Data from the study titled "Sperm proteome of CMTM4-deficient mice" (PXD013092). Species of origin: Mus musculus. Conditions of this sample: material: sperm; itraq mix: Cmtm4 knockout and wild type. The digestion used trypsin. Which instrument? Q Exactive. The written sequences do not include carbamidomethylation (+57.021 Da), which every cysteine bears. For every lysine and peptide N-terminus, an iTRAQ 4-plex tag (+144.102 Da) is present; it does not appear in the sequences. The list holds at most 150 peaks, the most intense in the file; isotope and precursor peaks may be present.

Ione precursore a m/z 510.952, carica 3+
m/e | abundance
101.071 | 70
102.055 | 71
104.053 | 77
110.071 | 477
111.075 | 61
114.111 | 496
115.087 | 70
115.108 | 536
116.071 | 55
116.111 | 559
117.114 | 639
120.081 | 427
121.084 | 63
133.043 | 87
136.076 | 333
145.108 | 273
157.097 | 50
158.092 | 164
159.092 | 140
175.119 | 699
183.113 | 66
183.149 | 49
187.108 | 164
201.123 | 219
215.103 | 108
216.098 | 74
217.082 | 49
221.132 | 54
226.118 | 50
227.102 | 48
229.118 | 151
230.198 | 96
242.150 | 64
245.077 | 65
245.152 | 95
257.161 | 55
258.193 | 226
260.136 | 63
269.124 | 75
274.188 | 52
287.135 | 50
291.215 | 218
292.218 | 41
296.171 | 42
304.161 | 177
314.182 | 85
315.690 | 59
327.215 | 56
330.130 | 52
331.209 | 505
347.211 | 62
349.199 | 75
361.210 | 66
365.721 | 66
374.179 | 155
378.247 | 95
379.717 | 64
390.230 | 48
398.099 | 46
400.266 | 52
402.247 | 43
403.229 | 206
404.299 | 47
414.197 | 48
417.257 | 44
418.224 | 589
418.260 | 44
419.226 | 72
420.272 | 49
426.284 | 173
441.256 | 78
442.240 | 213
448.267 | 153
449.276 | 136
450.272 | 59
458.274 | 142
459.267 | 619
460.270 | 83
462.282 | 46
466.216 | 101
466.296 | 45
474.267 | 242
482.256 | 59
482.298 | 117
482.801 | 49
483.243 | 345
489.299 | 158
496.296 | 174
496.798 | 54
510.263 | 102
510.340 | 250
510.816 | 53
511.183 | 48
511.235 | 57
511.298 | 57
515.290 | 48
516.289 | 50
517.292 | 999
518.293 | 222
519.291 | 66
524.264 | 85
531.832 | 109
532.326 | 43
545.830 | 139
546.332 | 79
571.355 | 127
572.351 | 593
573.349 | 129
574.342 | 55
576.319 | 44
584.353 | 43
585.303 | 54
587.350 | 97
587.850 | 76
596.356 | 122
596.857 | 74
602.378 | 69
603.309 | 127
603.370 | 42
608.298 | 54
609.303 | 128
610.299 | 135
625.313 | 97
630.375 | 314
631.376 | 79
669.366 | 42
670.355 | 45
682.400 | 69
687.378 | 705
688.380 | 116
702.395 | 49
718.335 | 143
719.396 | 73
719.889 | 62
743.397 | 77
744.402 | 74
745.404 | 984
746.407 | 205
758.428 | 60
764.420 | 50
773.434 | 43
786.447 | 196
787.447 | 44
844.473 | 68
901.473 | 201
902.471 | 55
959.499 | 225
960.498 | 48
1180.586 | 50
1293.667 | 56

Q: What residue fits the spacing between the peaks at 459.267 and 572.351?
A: A gap of 113.084 fits leucine or isoleucine (L/I), residue mass 113.084.

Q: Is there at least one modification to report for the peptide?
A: None.

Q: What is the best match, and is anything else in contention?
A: ICVLDVDLQGVR (firm)

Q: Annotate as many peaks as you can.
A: 101.071 imm Q; 114.111 tag reporter; 115.108 tag reporter; 116.111 tag reporter; 117.114 tag reporter; 133.043 imm C(cam); 145.108 cleaved tag; 157.097 int(GV); 158.092 y1-NH3; 175.119 y1; 187.108 int(DV-CO); 201.123 int(LD-CO); 215.103 int(DV); 229.118 int(LD); 230.198 a1; 242.150 int(LQ); 257.161 y2-NH3; 258.193 b1; 274.188 y2; 314.182 y3-NH3; 330.130 int(DVD); 331.209 y3; 390.230 a2; 414.197 int(DLQG); 418.224 b2; 419.226 b2 13C; 441.256 y4-H2O; 442.240 y4-NH3; 459.267 y4; 460.270 y4 13C; 489.299 a3; 517.292 b3; 518.293 b3 13C; 572.351 y5; 573.349 y5 13C; 602.378 a4; 630.375 b4; 631.376 b4 13C; 669.366 y6-H2O; 670.355 y6-NH3; 687.378 y6; 688.380 y6 13C; 745.404 b5; 746.407 b5 13C; 786.447 y7; 787.447 y7 13C; 844.473 b6; 901.473 y8; 902.471 y8 13C; 959.499 b7; 960.498 b7 13C

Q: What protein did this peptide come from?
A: Guanylate kinase (Guk1, Q64520), residues 97 to 108.